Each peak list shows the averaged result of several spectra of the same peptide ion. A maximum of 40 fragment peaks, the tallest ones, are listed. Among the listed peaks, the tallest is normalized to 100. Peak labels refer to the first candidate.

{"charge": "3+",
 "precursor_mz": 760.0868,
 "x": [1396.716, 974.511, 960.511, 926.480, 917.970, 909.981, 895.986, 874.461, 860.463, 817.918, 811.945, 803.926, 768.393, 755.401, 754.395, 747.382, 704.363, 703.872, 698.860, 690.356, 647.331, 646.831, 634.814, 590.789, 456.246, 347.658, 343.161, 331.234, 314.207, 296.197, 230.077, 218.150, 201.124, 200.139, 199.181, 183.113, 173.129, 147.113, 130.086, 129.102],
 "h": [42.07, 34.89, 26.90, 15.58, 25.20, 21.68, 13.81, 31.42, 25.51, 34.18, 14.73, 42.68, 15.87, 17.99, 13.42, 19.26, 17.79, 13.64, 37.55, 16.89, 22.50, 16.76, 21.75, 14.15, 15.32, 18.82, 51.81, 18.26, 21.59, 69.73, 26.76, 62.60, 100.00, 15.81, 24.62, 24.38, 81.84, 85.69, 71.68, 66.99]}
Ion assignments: y1 +K = 147.11 | y2 +A = 218.15 | y3 +L = 331.23 | y16++ = 926.48 | b2 +LS = 201.12 | b3 +L = 314.21 | y1-H2O = 129.10 | y1-NH3 = 130.09 | y2-H2O = 200.14 | y15-H2O++ = 860.46 | y16-NH3++ = 917.97 | y17-NH3++ = 974.51 | b2-H2O = 183.11 | b3-H2O = 296.20 | a2 = 173.13
Leading candidate: LSLLNDILPVYQQVLAELAK with a potassium ion in place of a proton (+37.956 Da); the site is not settled
Assignment confidence: 90%
Next best: -
Protein: 5-methyltetrahydropteroyltriglutamate--homocysteine methyltransferase (metE, P25665)

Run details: Species: Escherichia coli. Fragmentation technique: HCD.